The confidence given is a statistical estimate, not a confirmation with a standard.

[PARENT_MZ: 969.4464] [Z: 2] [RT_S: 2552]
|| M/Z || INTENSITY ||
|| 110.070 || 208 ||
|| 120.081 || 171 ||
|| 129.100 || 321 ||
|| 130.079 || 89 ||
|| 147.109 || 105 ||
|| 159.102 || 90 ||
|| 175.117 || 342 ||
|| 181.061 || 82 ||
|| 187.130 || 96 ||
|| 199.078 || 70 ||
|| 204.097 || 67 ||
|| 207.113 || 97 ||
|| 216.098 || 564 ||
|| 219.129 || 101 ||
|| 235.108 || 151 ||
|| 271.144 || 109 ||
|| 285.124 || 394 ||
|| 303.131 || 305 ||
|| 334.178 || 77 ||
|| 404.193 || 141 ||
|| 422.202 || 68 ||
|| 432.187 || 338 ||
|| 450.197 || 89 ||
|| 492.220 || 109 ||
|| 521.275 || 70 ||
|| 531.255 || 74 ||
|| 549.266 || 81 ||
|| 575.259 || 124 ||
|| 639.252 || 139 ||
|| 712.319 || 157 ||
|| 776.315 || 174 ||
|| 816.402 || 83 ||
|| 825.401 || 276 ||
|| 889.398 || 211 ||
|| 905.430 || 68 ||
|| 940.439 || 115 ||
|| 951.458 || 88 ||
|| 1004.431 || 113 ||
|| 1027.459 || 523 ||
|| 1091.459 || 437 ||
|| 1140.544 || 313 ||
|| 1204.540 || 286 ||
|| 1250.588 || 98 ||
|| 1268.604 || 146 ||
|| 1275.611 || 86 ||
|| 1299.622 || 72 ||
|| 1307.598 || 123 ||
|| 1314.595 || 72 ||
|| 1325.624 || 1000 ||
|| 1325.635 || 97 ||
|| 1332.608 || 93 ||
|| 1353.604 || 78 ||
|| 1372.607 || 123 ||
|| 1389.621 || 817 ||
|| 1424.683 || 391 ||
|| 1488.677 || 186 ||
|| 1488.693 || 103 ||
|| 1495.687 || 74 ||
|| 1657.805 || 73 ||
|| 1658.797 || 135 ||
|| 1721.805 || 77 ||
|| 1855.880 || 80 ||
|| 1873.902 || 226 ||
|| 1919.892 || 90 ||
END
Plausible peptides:
#1 SQSFVGQISDLHM[Oxidation]W[Oxidation]DR (75%)
Observed mass: 1936.878 Da
Annotation: immonium H at 110.070 | immonium F at 120.081 | y1 at 175.117 | internal-SF-CO at 207.113 | b2 at 216.098 | internal-SF at 235.108 | b3 at 303.131 | internal-SFV at 334.178 | a4 at 422.202 | b4-H2O at 432.187 | b4 at 450.197 | y3 at 492.220 | a5 at 521.275 | b5-H2O at 531.255 | b5 at 549.266 | y4-CH4SO at 575.259 | y4 at 639.252 | y5-CH4SO at 712.319 | y5 at 776.315 | y6-CH4SO at 825.401 | y6 at 889.398 | y7 at 1004.431 | y8-CH4SO at 1027.459 | y8 at 1091.459 | y9-CH4SO at 1140.544 | y9 at 1204.540 | y10-CH4SO at 1268.604 | b12 at 1299.622 | y10-H2O at 1314.595 | y11-CH4SO at 1325.624 | y10 at 1332.608 | y11-NH3 at 1372.607 | y11 at 1389.621 | y12-CH4SO at 1424.683 | y12 at 1488.693 | y14-CH4SO at 1658.797

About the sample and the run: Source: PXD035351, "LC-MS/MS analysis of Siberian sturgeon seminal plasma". The origin of the sample is Acipenser baerii. Sample conditions: material: seminal plasma; treatment: LH-RH injection. The sample was digested using trypsin. Recorded on Orbitrap Exploris 480.